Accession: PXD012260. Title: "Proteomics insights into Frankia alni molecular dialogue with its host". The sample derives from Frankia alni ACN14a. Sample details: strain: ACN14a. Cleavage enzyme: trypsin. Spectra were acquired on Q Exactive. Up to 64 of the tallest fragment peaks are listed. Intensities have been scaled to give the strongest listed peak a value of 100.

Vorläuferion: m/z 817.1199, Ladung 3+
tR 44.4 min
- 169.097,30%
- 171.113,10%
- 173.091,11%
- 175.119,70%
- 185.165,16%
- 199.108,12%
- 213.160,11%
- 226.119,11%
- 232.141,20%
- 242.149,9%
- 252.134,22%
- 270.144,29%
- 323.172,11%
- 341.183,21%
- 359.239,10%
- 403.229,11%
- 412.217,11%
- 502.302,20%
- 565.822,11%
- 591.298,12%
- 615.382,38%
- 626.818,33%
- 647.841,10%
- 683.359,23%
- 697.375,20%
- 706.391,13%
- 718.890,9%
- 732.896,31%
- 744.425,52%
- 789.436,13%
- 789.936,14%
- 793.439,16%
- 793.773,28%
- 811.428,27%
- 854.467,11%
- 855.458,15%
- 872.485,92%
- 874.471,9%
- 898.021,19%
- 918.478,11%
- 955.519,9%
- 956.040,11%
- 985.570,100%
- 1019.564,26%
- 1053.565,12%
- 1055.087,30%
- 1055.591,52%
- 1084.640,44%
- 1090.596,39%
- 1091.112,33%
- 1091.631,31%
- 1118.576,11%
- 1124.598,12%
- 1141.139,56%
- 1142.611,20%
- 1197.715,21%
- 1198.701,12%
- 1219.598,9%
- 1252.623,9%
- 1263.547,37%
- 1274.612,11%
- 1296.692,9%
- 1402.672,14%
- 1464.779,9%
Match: APTAAQDRPKTDIVIQEIVIDR (99%)
Modified residues: none; Formula: C106H181N31O35; Monoisotopic mass: 2448.3336 Da; Precursor mass error: +1.7 ppm; Matched intensity: 73%; Organism: Frankia alni
Peaks accounted for: 169.097 = b2 | 171.113 = int. PT-28 | 173.091 = int. TA | 175.119 = y1 | 185.165 = int. IV-28 | 199.108 = int. PT | 213.160 = int. IV | 242.149 = a3 | 252.134 = b3-18 | 270.144 = b3 | 323.172 = b4-18 | 341.183 = b4 | 403.229 = y3 | 412.217 = b5 | 502.302 = y4 | 615.382 = y5 | 626.818 = b12(2+) | 683.359 = b13(2+) | 732.896 = b14(2+) | 744.425 = y6 | 789.436 = b15(2+) | 789.936 = b15(2+) isotope | 793.439 = y21(3+) | 793.773 = y21(3+) isotope | 854.467 = y7-18 | 855.458 = y7-17 | 872.485 = y7 | 898.021 = y15(2+) | 985.570 = y8 | 1019.564 = y17(2+) | 1055.087 = y18(2+) | 1055.591 = y18(2+) isotope | 1084.640 = y9 | 1090.596 = y19(2+) | 1141.139 = y20(2+) | 1197.715 = y10 | 1252.623 = b12 | 1464.779 = b14